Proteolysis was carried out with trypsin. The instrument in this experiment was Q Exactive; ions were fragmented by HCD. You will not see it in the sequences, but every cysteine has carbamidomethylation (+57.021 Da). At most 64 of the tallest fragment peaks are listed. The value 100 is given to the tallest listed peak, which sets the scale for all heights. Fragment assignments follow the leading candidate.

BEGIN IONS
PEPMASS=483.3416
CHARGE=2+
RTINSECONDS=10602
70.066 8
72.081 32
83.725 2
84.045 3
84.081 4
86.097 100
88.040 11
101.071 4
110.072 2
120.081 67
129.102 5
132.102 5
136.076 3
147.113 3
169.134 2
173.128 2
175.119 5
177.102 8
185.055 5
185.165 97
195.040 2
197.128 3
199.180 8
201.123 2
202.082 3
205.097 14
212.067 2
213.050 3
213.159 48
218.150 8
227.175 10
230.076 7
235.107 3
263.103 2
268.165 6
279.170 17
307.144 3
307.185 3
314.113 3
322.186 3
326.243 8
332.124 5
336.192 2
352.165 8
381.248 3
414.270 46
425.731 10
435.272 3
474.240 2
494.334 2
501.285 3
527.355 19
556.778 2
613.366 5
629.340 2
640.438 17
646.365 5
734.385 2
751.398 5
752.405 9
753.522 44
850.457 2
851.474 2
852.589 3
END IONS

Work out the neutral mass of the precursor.
By the relation M = (m/z − 1.00728) × 2, M is 964.669 Da.

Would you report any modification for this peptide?
No, none.

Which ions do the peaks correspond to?
- y1, 147.113
- y2, 218.150
- y4, 414.270
- y5, 527.355
- y6, 640.438
- y7, 753.522
- y8, 852.589
- b2, 213.159
- b3, 326.243
- y1-H2O, 129.102
- y2-NH3, 201.123
- a2, 185.165
- int(PV-CO), 169.134
- int(PV), 197.128
- int(LL-CO), 199.180
- int(LL), 227.175
- int(PVA), 268.165
- int(LPVA), 381.248
- Imm-P, 70.066
- Imm-V, 72.081
- Imm-K-NH3, 84.081
- Imm-L/I, 86.097

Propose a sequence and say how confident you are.
LVLLLPVAK (confident)

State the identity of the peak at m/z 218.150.
The ion observed at m/z 218.150 is y2. It represents the last 2 residues (AK), charge 1+.

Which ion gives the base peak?
m/z 86.097 corresponds to Imm-L/I, i.e. the immonium ion of leucine or isoleucine.